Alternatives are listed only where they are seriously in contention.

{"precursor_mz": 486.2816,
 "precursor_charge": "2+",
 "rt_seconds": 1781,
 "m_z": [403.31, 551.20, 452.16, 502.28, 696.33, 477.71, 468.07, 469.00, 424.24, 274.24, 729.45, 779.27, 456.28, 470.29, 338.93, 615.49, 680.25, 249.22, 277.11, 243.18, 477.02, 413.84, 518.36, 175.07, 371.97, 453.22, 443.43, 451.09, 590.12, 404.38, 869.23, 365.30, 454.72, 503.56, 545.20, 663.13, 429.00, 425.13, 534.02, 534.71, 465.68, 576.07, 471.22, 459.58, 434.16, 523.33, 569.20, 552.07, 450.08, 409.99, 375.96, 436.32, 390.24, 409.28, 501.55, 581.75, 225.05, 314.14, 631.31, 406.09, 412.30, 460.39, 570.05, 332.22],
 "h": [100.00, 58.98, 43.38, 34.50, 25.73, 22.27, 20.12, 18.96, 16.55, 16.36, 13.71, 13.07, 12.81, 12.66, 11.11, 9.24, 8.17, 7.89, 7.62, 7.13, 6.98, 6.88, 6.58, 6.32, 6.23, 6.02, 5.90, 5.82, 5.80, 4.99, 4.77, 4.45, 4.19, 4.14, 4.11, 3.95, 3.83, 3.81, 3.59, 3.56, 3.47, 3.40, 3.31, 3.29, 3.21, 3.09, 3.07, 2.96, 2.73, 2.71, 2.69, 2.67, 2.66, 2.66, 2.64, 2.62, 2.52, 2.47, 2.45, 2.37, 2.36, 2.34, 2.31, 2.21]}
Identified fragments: 175.07 y1 | 243.18 b2 | 274.24 y2 | 403.31 y3 | 404.38 y3 M+1 | 470.29 b4 | 471.22 b4 M+1 | 502.28 y4 | 615.49 y5 | 729.45 y6
Top hit: ELNLVEVR
Probability correct: 0.99
Mods: none | Molecular formula: C42H74N12O14 | Monoisotopic mass: 970.5447 Da | Explained intensity: 33% | Cleavages seen: 6 of 7 | Order taken from the database: E1-L2

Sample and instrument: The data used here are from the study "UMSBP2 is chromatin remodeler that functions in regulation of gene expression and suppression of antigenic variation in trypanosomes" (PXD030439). Biological source: Trypanosoma brucei. Conditions of this sample: material: cell lysate; treatment: affinity pull-down with TbUMSBP2 bait; extract: high-salt eluate, SDS-PAGE gel band, tryptic digest. Proteins were digested with trypsin. MS2 spectra: CID, acquired on LTQ Orbitrap. Fragment masses are of low resolution, good to about 0.5 m/z.